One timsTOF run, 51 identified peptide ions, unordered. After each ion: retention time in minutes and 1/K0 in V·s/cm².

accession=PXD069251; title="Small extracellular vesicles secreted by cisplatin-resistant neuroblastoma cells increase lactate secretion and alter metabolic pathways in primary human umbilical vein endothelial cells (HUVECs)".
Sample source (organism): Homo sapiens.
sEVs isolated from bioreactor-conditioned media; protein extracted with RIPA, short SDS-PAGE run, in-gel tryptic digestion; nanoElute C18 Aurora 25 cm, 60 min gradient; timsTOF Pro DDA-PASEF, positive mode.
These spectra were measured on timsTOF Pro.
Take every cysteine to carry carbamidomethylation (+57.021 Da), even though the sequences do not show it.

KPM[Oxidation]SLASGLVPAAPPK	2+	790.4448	24.8	1.089
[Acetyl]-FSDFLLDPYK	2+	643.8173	56.7	0.919
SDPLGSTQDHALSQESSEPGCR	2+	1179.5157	19.7	1.184
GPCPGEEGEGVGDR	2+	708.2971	12.0	0.929
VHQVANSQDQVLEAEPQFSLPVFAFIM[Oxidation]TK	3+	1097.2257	56.9	1.073
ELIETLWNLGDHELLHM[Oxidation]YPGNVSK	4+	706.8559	50.6	0.966
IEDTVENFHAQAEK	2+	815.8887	18.1	1.062
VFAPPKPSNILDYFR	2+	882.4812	46.2	1.129
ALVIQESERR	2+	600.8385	13.4	0.934
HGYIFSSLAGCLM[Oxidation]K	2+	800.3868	35.3	1.058
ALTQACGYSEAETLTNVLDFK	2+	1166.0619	49.4	1.342
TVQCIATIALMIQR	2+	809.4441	47.3	1.137
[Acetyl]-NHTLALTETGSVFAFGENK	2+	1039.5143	43.4	1.208
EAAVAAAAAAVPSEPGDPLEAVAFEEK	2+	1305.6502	46.5	1.325
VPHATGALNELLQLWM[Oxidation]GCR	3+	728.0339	53.2	0.923
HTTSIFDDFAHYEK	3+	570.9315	32.2	0.875
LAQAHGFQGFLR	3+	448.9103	27.2	0.777
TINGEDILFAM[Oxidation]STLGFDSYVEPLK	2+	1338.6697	56.2	1.347
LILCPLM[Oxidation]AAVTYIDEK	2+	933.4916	53.2	1.139
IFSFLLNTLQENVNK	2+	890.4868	52.4	1.175
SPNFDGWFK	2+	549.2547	37.6	0.841
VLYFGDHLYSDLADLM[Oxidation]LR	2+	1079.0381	50.5	1.255
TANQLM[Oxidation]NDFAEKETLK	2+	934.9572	23.4	1.133
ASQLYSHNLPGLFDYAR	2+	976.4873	38.3	1.212
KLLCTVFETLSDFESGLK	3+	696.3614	55.8	0.940
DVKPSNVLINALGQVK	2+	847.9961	41.1	1.115
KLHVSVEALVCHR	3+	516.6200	21.1	0.823
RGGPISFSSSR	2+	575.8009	13.9	0.886
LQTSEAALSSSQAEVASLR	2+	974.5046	31.3	1.148
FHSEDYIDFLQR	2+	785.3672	36.6	1.041
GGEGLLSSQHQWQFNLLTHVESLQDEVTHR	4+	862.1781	47.3	1.043
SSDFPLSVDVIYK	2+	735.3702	44.3	1.006
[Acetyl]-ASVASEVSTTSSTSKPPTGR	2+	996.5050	16.7	1.230
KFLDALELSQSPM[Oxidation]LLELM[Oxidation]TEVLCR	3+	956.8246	55.0	1.029
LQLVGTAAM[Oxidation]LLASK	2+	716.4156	43.6	1.039
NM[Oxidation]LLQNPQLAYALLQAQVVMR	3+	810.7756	56.1	1.071
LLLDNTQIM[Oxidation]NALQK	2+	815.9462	37.9	1.080
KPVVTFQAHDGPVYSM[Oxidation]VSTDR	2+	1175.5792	23.5	1.229
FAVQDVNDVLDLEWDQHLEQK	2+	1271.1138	48.7	1.305
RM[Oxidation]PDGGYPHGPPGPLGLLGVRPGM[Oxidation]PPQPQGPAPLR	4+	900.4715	36.9	1.121
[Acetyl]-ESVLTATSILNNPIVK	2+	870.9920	51.1	1.162
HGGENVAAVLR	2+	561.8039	16.0	0.888
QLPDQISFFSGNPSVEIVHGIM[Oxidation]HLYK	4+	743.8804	51.1	0.958
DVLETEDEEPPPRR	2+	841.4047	17.2	1.045
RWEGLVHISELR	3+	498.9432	29.7	0.813
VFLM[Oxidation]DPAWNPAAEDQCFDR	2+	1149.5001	42.9	1.216
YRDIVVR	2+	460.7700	12.7	0.821
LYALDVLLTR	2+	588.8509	48.2	0.919
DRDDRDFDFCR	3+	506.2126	17.8	0.782
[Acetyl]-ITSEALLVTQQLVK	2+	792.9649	52.5	1.124
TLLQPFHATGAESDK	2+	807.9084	24.5	1.058